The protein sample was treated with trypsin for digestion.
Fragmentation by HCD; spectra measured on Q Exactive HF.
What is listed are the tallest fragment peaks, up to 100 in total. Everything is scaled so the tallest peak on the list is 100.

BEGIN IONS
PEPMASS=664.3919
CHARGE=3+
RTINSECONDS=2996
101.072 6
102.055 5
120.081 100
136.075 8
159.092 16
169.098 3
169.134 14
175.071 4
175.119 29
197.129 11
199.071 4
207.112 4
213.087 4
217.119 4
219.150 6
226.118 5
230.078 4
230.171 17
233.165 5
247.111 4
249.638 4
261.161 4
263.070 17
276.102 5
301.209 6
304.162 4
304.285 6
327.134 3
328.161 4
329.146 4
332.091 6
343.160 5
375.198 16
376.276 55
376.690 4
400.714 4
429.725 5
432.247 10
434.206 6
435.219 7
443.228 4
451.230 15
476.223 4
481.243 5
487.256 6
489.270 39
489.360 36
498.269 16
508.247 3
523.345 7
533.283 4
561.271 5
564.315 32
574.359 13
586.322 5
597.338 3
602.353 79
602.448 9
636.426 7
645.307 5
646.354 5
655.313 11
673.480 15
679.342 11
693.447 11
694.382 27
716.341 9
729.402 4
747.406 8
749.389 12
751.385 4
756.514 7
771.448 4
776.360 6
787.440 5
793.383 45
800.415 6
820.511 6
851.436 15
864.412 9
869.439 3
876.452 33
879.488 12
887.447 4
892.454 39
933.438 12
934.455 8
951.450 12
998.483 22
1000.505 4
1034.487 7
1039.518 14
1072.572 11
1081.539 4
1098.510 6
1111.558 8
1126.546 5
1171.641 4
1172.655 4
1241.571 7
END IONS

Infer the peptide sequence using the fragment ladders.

The precursor m/z of 664.3919 at charge 3+ translates to a neutral mass of 1990.154 Da.

y series from the C-terminal end, starting value H2O + H+ (19.018):
y1 376.276: +357.258 = K(+229.16)
y2 489.360: +113.084 = L/I
y3 602.448: +113.088 = L/I
y4 673.480: +71.032 = A
y5 820.511: +147.031 = M(+15.99)
Interval from the last y ion to the full peptide (MH+): 1170.65 = a gap of unknown composition

Here is the b series, read from the N-terminus and starting from a proton (1.007):
b 533.283: +532.276 = a gap of unknown composition
b 646.354: +113.071 = L/I
b 747.406: +101.052 = T
b 876.452: +129.046 = E
b 1072.572: +196.120 = possibly P + V (order not shown)
b 1171.641: +99.069 = V

Sequence with mass gaps: [532.276 Da]LTE[196.120 Da]VM(+15.99)ALLK(+229.16). L is written for L/I.

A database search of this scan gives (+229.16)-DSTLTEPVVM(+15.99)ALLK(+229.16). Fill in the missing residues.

- (+229.16)-DST: calculated 532.270, observed 532.276
- PV: calculated 196.121, observed 196.120
Peptide mass: 1990.143 Da (calculated).

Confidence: 99%
Ions assigned: 376.276 [y1], 489.360 [y2], 876.452 [b6], 230.171 [intact tag], 673.480 [y4], 1072.572 [b8], 602.448 [y3], 747.406 [b5], 756.514 [y5-CH4SO], 820.511 [y5], 102.055 [immonium E], 646.354 [b4], 729.402 [b5-H2O], 533.283 [b3], 1171.641 [b9]
Probable second peptide in the scan: (+229.16)-GQDDAPAGGIWGFIK(+229.16), charge 3, m/z 664.03; its peaks: 636.426 [y3], 645.307 [b4], 693.447 [y4], 716.341 [b5], 1111.558 [b10]